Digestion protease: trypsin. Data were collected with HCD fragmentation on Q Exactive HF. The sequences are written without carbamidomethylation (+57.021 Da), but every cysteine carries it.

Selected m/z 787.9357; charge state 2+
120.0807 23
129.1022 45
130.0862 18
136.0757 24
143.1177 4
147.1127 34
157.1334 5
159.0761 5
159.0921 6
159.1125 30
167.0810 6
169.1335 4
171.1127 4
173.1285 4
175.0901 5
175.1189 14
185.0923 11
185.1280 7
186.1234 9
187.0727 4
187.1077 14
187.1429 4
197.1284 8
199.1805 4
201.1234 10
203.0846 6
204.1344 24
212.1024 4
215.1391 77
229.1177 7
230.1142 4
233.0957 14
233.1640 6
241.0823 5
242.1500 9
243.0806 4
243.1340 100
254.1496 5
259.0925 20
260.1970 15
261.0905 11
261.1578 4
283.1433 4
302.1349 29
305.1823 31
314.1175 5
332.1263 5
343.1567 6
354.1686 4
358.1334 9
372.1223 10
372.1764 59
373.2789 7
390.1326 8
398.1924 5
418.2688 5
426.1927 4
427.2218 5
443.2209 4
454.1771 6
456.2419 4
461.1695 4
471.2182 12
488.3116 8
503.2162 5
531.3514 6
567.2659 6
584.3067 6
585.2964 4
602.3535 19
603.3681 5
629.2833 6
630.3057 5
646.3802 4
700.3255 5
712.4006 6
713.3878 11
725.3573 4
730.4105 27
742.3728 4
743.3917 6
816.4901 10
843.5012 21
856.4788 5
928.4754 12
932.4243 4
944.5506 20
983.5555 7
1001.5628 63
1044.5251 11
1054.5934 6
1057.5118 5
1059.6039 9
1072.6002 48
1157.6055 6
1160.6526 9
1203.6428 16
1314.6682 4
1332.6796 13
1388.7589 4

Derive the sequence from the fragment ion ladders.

The precursor ion at m/z 787.9357 carries charge 2+, so its neutral mass is 1573.857 Da.

Here is the y series, read from the C-terminus and starting from water plus a proton (19.018):
y1 147.1127: +128.0949 = K
y2 204.1344: +57.0217 = G
y3 305.1823: +101.0479 = T
y4 418.2688: +113.0865 = L/I
y5 531.3514: +113.0826 = L/I
y6 646.3802: +115.0288 = D
y8 816.4901: +170.1099 = tentatively A + V, or G + L/I, order unknown
y10 1059.6039: +243.1138 = tentatively D + K, or G + W, or R + S, order unknown
y11 1160.6526: +101.0487 = T
y13 1388.7589: +228.1063 = tentatively D + L/I, or E + V, or M + P, order unknown
From the end of the y ladder to the whole peptide (MH+): 186.11 = tentatively S + V, order unknown

b series, N-terminal end first, starting from the mass of a proton (1.007):
b2 187.1077: +186.1004 = tentatively S + V, order unknown
b3 302.1349: +115.0272 = D
b 1044.5251: +742.3902 = a gap that this step does not resolve
b 1157.6055: +113.0804 = L/I

Joining the ladders at b 302.1349 and y 1160.6526: 113.08 = L/I

What the steps support is <186.1004>DLT<243.1138><170.1099>DLLTGK; they leave the rest open. L is written for L/I.

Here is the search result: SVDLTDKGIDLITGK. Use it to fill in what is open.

SV accounts for the 186.1004 gap (calc. 186.100).
DK accounts for the 243.1138 gap (calc. 243.122).
GI accounts for the 170.1099 gap (calc. 170.106).
The whole peptide comes to 1573.856 Da, against 1573.857 measured.

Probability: 99%
Peak annotations: 147.1127 y(1); 204.1344 y(2); 305.1823 y(3); 418.2688 y(4); 531.3514 y(5); 646.3802 y(6); 816.4901 y(8); 1059.6039 y(10); 1160.6526 y(11); 1388.7589 y(13); 187.1077 b(2); 302.1349 b(3); 1044.5251 b(10); 1157.6055 b(11); 129.1022 y(1)-H2O; 130.0862 y(1)-NH3; 186.1234 y(2)-H2O; 456.2419 b(9)-H2O++; 159.1125 a(2)
Probably co-isolated: LEEMAGTIQNDILK [z=2] - 243.1340 b(2); 260.1970 y(2); 372.1764 b(3); 373.2789 y(3); 488.3116 y(4); 503.2162 b(4); 602.3535 y(5); 730.4105 y(6); 1001.5628 y(9); 1072.6002 y(10); 1203.6428 y(11); 1332.6796 y(12)